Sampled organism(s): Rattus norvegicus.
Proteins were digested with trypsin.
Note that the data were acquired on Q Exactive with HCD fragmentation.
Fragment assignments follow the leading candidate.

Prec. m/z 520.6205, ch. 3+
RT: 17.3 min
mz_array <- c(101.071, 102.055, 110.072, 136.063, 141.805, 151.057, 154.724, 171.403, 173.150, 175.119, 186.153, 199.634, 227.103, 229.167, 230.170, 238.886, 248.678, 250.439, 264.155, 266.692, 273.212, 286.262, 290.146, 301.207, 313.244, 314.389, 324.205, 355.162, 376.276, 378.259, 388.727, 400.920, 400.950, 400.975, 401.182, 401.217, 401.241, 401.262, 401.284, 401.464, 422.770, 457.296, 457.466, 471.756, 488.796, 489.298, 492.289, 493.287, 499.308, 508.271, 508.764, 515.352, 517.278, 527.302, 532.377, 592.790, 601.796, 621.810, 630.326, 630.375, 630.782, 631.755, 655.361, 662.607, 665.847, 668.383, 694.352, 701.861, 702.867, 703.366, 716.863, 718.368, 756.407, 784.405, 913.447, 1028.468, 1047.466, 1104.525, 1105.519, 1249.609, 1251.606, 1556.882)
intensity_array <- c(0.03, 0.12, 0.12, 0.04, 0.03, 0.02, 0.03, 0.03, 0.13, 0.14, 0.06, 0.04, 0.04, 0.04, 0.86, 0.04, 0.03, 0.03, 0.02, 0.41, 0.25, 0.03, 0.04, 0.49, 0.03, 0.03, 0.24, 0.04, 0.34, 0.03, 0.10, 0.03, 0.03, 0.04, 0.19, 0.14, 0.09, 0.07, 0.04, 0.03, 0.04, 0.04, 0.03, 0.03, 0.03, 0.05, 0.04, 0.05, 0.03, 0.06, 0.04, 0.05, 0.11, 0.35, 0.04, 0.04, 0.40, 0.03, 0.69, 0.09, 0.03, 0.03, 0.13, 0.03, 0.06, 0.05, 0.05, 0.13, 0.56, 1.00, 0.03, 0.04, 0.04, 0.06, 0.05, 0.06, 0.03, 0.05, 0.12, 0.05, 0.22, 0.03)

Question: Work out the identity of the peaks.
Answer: imm Q (101.071), imm E (102.055), whole tag (230.170), y2++ (266.692), a1 (273.212), b1 (301.207), y3++ (324.205), int(PEQ) (355.162), y1 (376.276), y4++ (388.727), a3 (499.308), y6-H2O++ (508.271), y6-NH3++ (508.764), y2-NH3 (515.352), y6++ (517.278), b3 (527.302), y2 (532.377), b8++ (592.790), y8-NH3++ (621.810), y8++ (630.326), y3-NH3 (630.375), b4 (655.361), a5 (756.407), b5 (784.405), b6 (913.447), b7 (1028.468)

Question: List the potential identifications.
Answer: [+229.1629]-APEQEEDRK[+229.1629], 99%

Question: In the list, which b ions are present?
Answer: b1, b3, b4, b5, b6, b7 and b8.

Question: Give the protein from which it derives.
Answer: Tetratricopeptide repeat domain 7A (Ttc7a, A0A0G2JX01), residues 366 to 374 (shared; other genes: 1).

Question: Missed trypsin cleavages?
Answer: Count: 1. Location: after R8.